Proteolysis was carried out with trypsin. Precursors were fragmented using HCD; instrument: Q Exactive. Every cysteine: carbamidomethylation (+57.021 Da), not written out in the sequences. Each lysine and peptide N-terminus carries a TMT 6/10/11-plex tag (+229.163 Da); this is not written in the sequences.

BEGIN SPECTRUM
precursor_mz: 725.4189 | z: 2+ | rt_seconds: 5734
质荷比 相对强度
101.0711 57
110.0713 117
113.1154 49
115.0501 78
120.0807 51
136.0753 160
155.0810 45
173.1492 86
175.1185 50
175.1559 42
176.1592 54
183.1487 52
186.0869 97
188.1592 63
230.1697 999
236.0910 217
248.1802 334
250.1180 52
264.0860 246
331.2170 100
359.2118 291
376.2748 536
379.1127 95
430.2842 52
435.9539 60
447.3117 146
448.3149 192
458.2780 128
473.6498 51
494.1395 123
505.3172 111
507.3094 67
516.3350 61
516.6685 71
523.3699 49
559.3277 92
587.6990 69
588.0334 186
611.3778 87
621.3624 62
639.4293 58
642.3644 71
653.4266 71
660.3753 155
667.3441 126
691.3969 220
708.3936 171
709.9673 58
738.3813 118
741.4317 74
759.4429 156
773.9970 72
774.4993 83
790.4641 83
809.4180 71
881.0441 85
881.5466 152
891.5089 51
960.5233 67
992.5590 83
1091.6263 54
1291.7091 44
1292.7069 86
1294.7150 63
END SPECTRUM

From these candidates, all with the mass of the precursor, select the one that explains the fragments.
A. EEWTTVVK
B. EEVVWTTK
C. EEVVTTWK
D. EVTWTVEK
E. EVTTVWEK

Best fit: E
Match counts for b and y ions: 3 for A, 3 for B, 3 for C, 8 for D and 12 for E.

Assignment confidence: very strong
Fragment assignments: intact tag at 230.17, y1+ at 376.27, b1+ at 359.21, y3+ at 691.40, b5+ at 759.44, b4+ at 660.38, b2+ at 458.28, y2+ at 505.32, a1+ at 331.22, b3+ at 559.33, y6+ at 992.56, y4+ at 790.46, b5-H2O+ at 741.43, b4-H2O+ at 642.36, y7+ at 1091.63, a2+ at 430.28, y5+ at 891.51